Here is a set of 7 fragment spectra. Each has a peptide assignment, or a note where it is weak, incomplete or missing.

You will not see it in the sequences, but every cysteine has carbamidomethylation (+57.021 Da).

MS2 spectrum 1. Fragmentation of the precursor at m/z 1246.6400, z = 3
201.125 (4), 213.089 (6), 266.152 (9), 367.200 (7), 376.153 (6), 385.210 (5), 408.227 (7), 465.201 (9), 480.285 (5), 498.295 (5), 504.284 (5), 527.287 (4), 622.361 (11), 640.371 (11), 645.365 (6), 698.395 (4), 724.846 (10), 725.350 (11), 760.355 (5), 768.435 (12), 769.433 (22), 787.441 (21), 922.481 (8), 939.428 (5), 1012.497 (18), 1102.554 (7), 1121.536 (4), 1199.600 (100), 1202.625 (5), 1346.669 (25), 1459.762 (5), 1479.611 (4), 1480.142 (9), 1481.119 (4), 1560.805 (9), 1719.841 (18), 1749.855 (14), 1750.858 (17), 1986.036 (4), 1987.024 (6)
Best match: (ac)-HVFGSGTQLTVLSQPKATPSVTLFPPSSEELQANK
Estimated confidence: possible
Lower-ranked matches: n/a
Peak assignments: y_11 1199.600 | y_12 1346.669 | y_14 1560.805 | y_17++ 922.481 | y_10 1102.554 | internal PSVTLF 645.365 | y_13 1459.762 | internal PSVTL 498.295 | internal TPSV 385.210

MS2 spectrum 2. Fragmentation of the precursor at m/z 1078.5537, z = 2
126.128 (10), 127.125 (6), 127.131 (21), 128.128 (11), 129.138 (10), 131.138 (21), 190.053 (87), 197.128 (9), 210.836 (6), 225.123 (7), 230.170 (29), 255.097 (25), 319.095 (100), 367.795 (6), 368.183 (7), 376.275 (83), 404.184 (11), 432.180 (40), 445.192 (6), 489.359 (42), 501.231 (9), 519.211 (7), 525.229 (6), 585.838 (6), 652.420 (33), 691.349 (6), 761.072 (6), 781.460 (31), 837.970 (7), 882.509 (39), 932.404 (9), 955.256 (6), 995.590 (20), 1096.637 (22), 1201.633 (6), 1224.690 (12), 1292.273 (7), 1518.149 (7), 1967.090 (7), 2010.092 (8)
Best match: (ac)-M(ox)ELSDANLQTLTEYLKKT
Estimated confidence: probable
Lower-ranked matches: n/a
Protein: Exportin-2 (CSE1L, P55060)
Taxon: Homo sapiens
Peak assignments: b_2 319.095 | b_1 190.053 | b_3 432.180 | y_7 882.509 | y_6 781.460 | b_2-CH4SO 255.097 | y_9 1096.637 | y_8 995.590 | y_10 1224.690 | a_3 404.184 | b_8 932.404 | b_4 519.211 | b_3-CH4SO 368.183 | internal ELSD 445.192

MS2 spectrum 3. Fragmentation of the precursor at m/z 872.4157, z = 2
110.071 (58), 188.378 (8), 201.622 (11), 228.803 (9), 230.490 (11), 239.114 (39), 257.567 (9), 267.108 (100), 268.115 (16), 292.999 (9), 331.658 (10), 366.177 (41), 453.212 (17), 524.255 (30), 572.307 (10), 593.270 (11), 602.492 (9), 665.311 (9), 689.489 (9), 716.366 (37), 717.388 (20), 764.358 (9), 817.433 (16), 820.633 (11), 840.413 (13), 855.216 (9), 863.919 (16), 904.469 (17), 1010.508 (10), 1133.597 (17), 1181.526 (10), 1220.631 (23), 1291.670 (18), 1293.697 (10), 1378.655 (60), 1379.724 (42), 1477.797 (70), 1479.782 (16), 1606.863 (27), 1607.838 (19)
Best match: HEVSASTQSTPASSRAQ
Estimated confidence: probable
Lower-ranked matches: n/a
Protein: Spectrin beta chain, non-erythrocytic 1 (SPTBN1, Q01082)
Taxon: Homo sapiens
Peak assignments: b_2 267.108 | y_14 1378.655 | imm(H) 110.071 | b_3 366.177 | a_2 239.114 | y_7 716.366 | b_4 453.212 | b_6-H2O 593.270

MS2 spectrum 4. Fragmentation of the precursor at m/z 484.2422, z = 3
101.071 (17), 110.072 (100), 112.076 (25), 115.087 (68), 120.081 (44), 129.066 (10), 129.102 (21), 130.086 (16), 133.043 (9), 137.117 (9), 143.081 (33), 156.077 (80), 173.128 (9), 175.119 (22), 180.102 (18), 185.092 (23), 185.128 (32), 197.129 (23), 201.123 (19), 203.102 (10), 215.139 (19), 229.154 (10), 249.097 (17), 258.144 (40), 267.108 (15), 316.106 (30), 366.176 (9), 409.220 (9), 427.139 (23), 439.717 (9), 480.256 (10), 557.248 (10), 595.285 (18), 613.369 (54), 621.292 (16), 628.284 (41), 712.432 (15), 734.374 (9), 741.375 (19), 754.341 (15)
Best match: AATTVEHLAIQCH
Estimated confidence: confident
Lower-ranked matches: n/a
Protein: ATP-dependent RNA helicase DDX50 (DDX50, Q9BQ39)
Taxon: Homo sapiens
Peak assignments: imm(H) 110.072 | y_1 156.077 | a_2 115.087 | y_5 628.284 | b_2 143.081 | internal LA 185.128 | y_2 316.106 | y_3-NH3 427.139 | internal TT-H2O 185.092 | y_6 741.375 | internal TV 201.123 | y_10-H2O++ 595.285 | imm(Q) 101.071 | internal EH-H2O 249.097 | internal EH 267.108 | internal TT 203.102 | y_4 557.248 | imm(C(cam)) 133.043 | internal TV-CO 173.128 | internal VEH 366.176 | y_7++ 439.717

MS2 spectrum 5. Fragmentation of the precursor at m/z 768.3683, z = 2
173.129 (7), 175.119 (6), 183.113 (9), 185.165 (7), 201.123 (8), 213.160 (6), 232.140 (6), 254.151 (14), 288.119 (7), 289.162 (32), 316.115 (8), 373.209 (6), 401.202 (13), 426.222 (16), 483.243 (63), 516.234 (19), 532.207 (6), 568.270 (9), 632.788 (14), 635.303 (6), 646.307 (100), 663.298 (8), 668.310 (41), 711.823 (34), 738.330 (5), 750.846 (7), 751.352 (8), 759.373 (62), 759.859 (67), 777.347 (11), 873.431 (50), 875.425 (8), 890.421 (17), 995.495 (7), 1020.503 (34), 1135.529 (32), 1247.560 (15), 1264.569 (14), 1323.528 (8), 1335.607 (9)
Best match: LSAEDFNIYGHGGR
Estimated confidence: confident
Lower-ranked matches: n/a
Protein: Transmembrane protein adipocyte-associated 1 (TPRA1, Q86W33)
Taxon: Homo sapiens
Peak assignments: y_6 646.307 | precursor-NH3++ 759.859 | y_5 483.243 | y_8 873.431 | y_12++ 668.310 | y_13++ 711.823 | y_9 1020.503 | y_3 289.162 | y_10 1135.529 | b_5 516.234 | b_8 890.421 | y_4 426.222 | b_11 1247.560 | b_3-H2O 254.151 | y_11++ 632.788 | y_11 1264.569 | b_4 401.202 | b_7 777.347 | y_10++ 568.270 | b_2-H2O 183.113 | y_12 1335.607 | b_6 663.298 | b_2 201.123 | internal AED 316.115 | internal SAE 288.119 | a_2 173.129 | y_1 175.119 | y_2 232.140 | a_4 373.209 | a_6 635.303

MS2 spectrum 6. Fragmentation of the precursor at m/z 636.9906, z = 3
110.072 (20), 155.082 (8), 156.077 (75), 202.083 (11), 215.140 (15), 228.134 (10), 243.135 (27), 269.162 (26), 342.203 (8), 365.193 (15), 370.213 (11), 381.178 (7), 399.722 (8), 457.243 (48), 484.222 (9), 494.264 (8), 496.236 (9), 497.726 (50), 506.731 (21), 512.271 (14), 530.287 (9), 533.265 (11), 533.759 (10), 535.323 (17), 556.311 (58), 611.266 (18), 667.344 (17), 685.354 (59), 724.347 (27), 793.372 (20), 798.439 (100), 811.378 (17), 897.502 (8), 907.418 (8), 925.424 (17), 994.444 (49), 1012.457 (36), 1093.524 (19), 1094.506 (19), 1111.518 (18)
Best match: VQHMDLSNSVIEVSTLH
Estimated confidence: confident
Lower-ranked matches: n/a
Protein: S-phase kinase-associated protein 2 (SKP2, Q13309)
Taxon: Homo sapiens
Peak assignments: y_7 798.439 | y_1 156.077 | y_6 685.354 | y_5 556.311 | b_9-H2O++ 497.726 | b_9-H2O 994.444 | y_4 457.243 | b_9 1012.457 | b_6 724.347 | internal IE 243.135 | y_2 269.162 | b_9++ 506.731 | imm(H) 110.072 | b_7-H2O 793.372 | b_10-NH3 1094.506 | b_5 611.266 | b_10 1111.518 | y_6-H2O 667.344 | b_7 811.378 | b_8 925.424 | internal TL 215.140 | b_3 365.193 | y_3 370.213 | internal SN 202.083 | b_2 228.134 | b_4 496.236 | internal VIE 342.203 | b_8-H2O 907.418 | y_7++ 399.722 | y_8 897.502

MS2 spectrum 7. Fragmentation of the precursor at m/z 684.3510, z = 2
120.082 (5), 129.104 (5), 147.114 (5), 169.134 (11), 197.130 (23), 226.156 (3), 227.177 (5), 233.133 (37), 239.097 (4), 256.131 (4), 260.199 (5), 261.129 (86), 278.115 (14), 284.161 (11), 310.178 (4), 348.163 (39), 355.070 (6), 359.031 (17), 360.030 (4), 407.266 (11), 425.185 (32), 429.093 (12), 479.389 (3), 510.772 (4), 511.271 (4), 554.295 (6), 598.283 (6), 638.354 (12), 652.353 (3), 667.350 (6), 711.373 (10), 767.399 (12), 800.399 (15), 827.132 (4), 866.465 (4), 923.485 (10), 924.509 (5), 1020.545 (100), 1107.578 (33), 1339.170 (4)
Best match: M(ox)LSPGVESQLYK
Estimated confidence: confident
Lower-ranked matches: n/a
Protein: Serine incorporator 2 (SERINC2, Q96SA4)
Taxon: Homo sapiens
Peak assignments: y_9 1020.545 | b_2 261.129 | b_3 348.163 | a_2 233.133 | y_10 1107.578 | b_2-CH4SO 197.130 | y_6 767.399 | y_5 638.354 | b_3-CH4SO 284.161 | y_8 923.485 | y_10++ 554.295 | internal PGVESQ 598.283 | y_1 147.114 | y_1-H2O 129.104 | y_9++ isotope 511.271 | y_9++ 510.772 | y_2 310.178 | y_7 866.465 | precursor-CH4SO++ 652.353

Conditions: Sample origin: Homo sapiens. Fragmentation by HCD.